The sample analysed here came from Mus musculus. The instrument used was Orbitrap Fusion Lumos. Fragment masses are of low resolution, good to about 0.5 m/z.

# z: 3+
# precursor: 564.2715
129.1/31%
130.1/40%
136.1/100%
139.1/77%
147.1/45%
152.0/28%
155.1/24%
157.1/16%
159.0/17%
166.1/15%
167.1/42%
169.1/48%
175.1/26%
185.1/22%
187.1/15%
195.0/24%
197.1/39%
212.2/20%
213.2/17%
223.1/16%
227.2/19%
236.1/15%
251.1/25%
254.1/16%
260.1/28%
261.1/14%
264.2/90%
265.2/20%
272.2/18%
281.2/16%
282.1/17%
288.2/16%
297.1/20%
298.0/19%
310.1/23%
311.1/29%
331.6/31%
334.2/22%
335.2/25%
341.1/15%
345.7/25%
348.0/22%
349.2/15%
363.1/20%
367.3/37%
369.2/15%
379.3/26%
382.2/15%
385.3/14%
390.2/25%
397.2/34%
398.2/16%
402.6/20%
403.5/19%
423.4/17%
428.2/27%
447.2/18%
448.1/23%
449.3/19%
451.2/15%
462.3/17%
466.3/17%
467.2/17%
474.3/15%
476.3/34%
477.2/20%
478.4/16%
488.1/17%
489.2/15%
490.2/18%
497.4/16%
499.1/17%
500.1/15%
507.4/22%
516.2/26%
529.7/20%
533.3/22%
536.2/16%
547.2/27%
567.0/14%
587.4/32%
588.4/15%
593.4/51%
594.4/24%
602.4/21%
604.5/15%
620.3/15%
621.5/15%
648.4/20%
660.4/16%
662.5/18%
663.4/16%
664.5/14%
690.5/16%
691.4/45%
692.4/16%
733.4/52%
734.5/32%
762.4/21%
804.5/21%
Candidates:
  S(ph)PPVLGSAAAS(ph)PVHLK, probability 0.75
  SPPVLGS(ph)AAAS(ph)PVHLK, probability 0.20
These differ only in where the modification sits.
Peaks accounted for (top candidate): 129.1 [y1-H2O] | 147.1 [y1] | 167.1 [b2-H3PO4] | 260.1 [y2] | 264.2 [b3-H3PO4] | 363.1 [b4-H3PO4] | 397.2 [y3] | 466.3 [b10^2] | 533.3 [b6-H3PO4] | 593.4 [y5] | 594.4 [y5 iso1] | 620.3 [b7-H3PO4] | 662.5 [y6-H3PO4] | 691.4 [b8-H3PO4] | 692.4 [b8-H3PO4 iso1] | 733.4 [y7-H3PO4] | 734.5 [y7-H3PO4 iso1] | 762.4 [y15^2 or b9-H3PO4]